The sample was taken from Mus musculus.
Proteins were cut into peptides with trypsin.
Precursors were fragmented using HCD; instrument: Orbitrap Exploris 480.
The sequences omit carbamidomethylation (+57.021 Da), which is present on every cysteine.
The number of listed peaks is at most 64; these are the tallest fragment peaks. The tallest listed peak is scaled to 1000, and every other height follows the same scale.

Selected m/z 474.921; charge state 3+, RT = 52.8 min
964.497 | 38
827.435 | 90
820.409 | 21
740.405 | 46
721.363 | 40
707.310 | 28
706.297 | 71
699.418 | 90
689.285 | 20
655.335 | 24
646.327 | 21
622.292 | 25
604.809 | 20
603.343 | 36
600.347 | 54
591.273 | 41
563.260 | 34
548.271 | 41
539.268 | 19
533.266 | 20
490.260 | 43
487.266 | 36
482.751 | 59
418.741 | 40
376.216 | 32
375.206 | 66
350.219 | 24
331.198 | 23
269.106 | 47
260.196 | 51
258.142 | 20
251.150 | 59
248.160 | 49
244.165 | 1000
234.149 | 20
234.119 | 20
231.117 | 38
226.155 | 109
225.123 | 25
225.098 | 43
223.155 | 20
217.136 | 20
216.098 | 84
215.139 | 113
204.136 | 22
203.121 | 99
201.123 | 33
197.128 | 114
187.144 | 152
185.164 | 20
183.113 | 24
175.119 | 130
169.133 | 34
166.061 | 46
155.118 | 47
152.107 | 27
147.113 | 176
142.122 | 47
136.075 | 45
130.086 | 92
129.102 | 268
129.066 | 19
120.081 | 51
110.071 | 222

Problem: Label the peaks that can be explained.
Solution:
y1-H2O 129.102
H immonium 110.071
y1 147.113
a2 187.144
b2-H2O 197.128
b2 215.139
y1-NH3 130.086
y8 827.435
y9^2 482.751
y2 248.160
y7 740.405
y5 490.260
y10^2 548.271
y9 964.497
y6 603.343
y4 376.216
y12^2 655.335
b7 820.409
y12-H2O^2 646.327
y11^2 604.809
y10-H2O^2 539.268

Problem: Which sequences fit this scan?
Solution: LTIMHSHINGATK, probability 0.99